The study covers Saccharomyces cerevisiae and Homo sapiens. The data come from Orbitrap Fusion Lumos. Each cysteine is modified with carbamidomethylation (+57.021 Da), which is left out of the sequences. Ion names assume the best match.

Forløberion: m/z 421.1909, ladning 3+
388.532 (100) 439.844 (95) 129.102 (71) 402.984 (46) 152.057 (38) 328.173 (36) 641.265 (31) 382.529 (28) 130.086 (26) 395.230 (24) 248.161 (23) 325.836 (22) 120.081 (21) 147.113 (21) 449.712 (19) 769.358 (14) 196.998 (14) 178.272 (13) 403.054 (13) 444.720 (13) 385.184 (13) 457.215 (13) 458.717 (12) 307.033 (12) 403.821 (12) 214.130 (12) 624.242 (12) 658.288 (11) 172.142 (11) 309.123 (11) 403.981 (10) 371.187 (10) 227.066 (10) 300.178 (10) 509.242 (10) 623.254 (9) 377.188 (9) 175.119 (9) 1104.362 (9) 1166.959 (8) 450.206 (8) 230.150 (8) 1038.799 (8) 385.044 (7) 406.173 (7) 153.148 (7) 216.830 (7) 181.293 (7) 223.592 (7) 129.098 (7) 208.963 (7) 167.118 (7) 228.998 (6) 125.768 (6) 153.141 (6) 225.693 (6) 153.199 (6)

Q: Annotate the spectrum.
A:
m/z 147.11: y1+
m/z 248.16: y2+
m/z 395.23: y3+
m/z 214.13: b2+
m/z 328.17: b3+
m/z 457.22: b4+
m/z 129.10: y1-H2O+
m/z 130.09: y1-NH3+
m/z 230.15: y2-H2O+
m/z 641.27: b6-H3PO4+
m/z 769.36: b7-H3PO4+
m/z 385.18: b7-H3PO4++
m/z 458.72: b8-H3PO4++
m/z 509.24: b9-H3PO4++
m/z 300.18: a3+
m/z 388.53: parent-H3PO4+++
m/z 120.08: immonium F

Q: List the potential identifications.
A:
1. RGNES(+79.97)DKFTK, 99%

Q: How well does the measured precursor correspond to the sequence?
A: The calculated m/z is 421.1906, so the error is +0.7 ppm.